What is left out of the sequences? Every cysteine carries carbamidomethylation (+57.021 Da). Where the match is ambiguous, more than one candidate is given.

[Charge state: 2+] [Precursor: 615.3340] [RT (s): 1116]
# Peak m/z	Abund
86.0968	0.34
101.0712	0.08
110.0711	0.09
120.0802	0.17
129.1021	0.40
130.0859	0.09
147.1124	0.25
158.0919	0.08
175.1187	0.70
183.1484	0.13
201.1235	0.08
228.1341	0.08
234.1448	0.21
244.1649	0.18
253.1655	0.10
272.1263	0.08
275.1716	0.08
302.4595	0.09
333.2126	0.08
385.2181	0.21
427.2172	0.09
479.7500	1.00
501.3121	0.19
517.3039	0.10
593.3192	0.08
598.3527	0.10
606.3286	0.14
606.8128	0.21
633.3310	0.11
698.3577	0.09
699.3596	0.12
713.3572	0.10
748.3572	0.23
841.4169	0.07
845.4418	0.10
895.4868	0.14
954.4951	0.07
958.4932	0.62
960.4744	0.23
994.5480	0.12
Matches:
1. IRDQAEQLTR: 99%
Modified residues: none
Monoisotopic mass: 1228.6524 Da
Error: +0.9 ppm
Share of listed intensity explained: 34%
Backbone bonds with an ion: 6 of 9
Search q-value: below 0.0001
Observed mass: 1228.653 Da
Annotation: 175.1187 y1; 86.0968 imm. L/I; 960.4744 y8; 385.2181 b3; 606.8128 precursor-NH3++; 606.3286 precursor-H2O++; 253.1655 b2-NH3; 713.3572 b6; 517.3039 y4; 845.4418 y7; 101.0712 imm. Q; 158.0919 y1-NH3; 954.4951 b8; 841.4169 b7

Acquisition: Sample species: Nasonia vitripennis. Digestion of the proteins employed trypsin. MS used: Q Exactive HF.